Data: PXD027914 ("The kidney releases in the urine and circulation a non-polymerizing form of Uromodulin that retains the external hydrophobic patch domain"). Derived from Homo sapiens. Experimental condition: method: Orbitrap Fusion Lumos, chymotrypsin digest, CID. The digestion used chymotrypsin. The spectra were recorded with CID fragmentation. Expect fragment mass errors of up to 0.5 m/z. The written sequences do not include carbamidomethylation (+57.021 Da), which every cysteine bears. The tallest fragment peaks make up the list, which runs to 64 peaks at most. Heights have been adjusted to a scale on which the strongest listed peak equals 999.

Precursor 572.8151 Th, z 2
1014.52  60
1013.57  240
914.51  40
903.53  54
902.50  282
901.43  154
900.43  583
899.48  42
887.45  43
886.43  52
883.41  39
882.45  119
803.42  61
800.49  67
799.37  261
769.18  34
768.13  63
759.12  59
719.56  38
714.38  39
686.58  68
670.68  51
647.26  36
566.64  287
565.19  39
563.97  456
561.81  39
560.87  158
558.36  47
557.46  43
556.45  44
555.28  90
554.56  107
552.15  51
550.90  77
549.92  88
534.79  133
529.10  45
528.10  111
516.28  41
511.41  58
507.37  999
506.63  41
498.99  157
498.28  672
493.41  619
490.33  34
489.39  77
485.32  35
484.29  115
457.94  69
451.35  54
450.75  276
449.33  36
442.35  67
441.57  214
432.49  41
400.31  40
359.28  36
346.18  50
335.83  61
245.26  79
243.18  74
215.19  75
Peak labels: 245.26 (y2) | 346.18 (y3) | 647.26 (y6) | 803.42 (y7) | 902.50 (y8) | 516.28 (y9++) | 243.18 (b2) | 498.28 (b4) | 799.37 (b7) | 900.43 (b8) | 450.75 (b8++) | 1013.57 (b9) | 882.45 (b8-H2O) | 215.19 (a2) | 507.37 (b9++ or y9-H2O++) | 563.97 (parent-H2O++) | 800.49 (b7 isotope) | 901.43 (b8 isotope) | 903.53 (y8 isotope)
Suggested sequence: IEVRDGETLL (0.99)
Modifications: none
Explained intensity: 55%
Cleavages seen: 7 of 9
Protein match: Cubilin (CUBN, O60494)
Order not shown by the fragments: D5-E7